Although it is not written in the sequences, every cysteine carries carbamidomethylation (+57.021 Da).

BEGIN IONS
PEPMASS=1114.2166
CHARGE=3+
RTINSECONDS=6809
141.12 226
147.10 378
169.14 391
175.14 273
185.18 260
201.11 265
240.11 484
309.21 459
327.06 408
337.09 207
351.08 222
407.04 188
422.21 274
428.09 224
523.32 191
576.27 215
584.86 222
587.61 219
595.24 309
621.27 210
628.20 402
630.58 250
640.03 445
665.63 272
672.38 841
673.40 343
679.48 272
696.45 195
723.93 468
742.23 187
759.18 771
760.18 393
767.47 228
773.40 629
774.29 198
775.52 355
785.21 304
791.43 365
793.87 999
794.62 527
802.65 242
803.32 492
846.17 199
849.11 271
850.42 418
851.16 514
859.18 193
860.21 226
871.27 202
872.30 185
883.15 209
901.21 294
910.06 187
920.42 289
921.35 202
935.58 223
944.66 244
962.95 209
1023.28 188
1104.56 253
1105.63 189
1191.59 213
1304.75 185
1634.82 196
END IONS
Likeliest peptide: SPAPMHGGNSSSPAPAASITSMLSPSFTPTSVIR
ID confidence: 99%
Modified residues: none; Formula: C143H230N40O48S2; Calculated monoisotopic mass: 3339.6228 Da; Precursor mass error: +1.6 ppm; Explained intensity: 44%; Bond coverage: 16 of 33; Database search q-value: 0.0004; Protein's organism: Mus musculus; Order not fixed by the main ion series: S1-P2, A3-H6, G7-N9, S10-A14, P15-A16, S21-M22, P25-S26, P29-I33
Explained peaks:
175.14  y1
185.18  b2
621.27  b6
640.03  b14^2+
672.38  y6
673.40  y6 M+1
723.93  b16^2+
759.18  b17^2+
773.40  y7
774.29  y7 M+1
793.87  b18-H2O^2+
803.32  b18^2+
849.11  b9
850.42  b19-H2O^2+
859.18  b19^2+
910.06  b20^2+
920.42  y8
921.35  y8 M+1
944.66  b21-H2O^2+
1023.28  b11 or y20-H2O^2+
1104.56  y10
1105.63  y10 M+1
1191.59  y11
1304.75  y12

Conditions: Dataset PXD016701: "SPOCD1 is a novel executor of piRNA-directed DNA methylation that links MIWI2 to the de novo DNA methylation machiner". In terms of species, the sample is from Mus musculus. Experimental condition: material: foetal testis; time: embryonic day 16.5; genotype: Spocd1 HA-tagged (Spocd1HA/+); treatment: benzonase; extract: anti-HA immunoprecipitation. The proteins had been digested by trypsin. The measurements used Orbitrap Fusion Lumos as the mass spectrometer and HCD for fragmentation. Fragment masses are of low resolution, good to about 0.5 m/z.